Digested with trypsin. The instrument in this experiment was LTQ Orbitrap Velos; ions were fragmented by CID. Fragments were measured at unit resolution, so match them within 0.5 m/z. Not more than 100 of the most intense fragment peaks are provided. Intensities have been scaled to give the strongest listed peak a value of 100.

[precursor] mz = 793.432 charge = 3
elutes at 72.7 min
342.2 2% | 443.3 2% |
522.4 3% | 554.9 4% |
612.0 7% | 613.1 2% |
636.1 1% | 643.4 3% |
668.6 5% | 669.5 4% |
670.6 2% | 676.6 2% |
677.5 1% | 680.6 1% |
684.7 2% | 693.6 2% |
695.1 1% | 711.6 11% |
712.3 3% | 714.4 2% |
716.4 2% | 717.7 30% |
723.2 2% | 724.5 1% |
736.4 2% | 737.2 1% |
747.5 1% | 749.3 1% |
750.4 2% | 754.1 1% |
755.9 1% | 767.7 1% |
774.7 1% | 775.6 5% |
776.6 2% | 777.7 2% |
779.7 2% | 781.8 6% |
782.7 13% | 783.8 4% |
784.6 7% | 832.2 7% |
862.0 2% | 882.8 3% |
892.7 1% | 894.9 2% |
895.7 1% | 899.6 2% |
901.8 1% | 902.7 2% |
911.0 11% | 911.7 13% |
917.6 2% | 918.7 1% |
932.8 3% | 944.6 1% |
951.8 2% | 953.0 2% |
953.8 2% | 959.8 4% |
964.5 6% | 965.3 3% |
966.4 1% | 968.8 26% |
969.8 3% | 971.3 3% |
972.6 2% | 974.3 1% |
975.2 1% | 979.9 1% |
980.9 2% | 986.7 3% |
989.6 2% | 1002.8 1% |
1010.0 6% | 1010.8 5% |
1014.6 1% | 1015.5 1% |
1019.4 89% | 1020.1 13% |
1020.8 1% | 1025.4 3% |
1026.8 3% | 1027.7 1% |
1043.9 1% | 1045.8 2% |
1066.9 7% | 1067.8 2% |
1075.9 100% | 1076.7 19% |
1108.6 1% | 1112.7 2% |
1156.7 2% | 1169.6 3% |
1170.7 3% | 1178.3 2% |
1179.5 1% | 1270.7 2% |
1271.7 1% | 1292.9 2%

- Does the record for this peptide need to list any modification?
  The answer is no.

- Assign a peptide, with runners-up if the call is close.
  DIITDGTVEVLNPDLHIATLTK 0.99

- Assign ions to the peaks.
  m/z 342.2: b3
m/z 612.0: y11++
m/z 668.6: y12++
m/z 711.6: y20-H2O+++
m/z 717.7: y20+++ or y13++
m/z 782.7: y14++
m/z 832.2: y15++
m/z 882.8: y16++
m/z 911.0: y17++
m/z 968.8: y18++
m/z 1019.4: y19++
m/z 1025.4: b10-H2O
m/z 1075.9: y20++
m/z 1156.7: b11
m/z 1270.7: b12
m/z 1271.7: b12 iso1

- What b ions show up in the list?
  b3, b11 and b12.

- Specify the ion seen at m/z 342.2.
  What appears at m/z 342.2 is b3, namely the first 3 residues (DII), charge 1+.

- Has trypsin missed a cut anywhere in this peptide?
  None were missed.